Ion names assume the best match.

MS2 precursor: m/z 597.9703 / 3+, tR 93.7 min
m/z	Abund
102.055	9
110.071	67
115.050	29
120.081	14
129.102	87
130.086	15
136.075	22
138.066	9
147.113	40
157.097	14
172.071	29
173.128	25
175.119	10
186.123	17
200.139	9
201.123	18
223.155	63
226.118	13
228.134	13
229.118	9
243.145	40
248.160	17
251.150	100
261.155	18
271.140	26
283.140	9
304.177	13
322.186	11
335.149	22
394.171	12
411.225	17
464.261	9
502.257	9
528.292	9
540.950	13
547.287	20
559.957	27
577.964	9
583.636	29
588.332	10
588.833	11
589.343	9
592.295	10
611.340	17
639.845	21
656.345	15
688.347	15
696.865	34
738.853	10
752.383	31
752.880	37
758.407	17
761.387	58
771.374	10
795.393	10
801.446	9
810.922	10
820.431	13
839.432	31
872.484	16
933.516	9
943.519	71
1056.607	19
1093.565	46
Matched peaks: [(147.11, "y(1)"), (248.16, "y(2)"), (411.23, "y(3)"), (611.34, "y(5)"), (758.41, "y(6)"), (1093.57, "y(9)"), (547.29, "y(9)^2"), (639.85, "y(11)^2"), (696.87, "y(12)^2"), (761.39, "y(13)^2"), (810.92, "y(14)^2"), (540.95, "y(14)^3"), (839.43, "y(15)^2"), (559.96, "y(15)^3"), (115.05, "b(1)"), (172.07, "b(2)"), (271.14, "b(3)"), (129.10, "y(1)-H2O"), (130.09, "y(1)-NH3"), (688.35, "y(12)-NH3^2"), (752.38, "y(13)-H2O^2"), (752.88, "y(13)-NH3^2"), (243.15, "a(3)"), (592.30, "precursor-NH3^3"), (157.10, "GV internal"), (173.13, "TV-CO internal"), (186.12, "GK internal"), (201.12, "TV internal"), (229.12, "VE internal"), (102.06, "Imm-E"), (110.07, "Imm-H"), (120.08, "Imm-F"), (136.08, "Imm-Y")]
Peptide candidates: {"(+43.01)-AGVENGKPTHFTVYTK": 0.99}
Modifications: carbamylation on the N-terminus | Precursor mass error: -3.4 ppm | Matched intensity: 60% | From protein: Filamin-B (FLNB, O75369) | Location: 858-873 | Taxon: Homo sapiens | Observed mass: 1790.889 Da
Probably mixed in: HLAAALENLNK/2 at m/z 597.34, with b(2) 251.15, y(2) 261.16, b(3) 322.19, b(5) 464.26, y(7) 801.45, b(8) 820.43, y(8) 872.48, b(9) 933.52, y(9) 943.52, y(10) 1056.61

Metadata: Organism: Homo sapiens. Sample conditions: material: cell line; strain: 59M. Peptides were produced with trypsin as the protease. Fragmentation: HCD.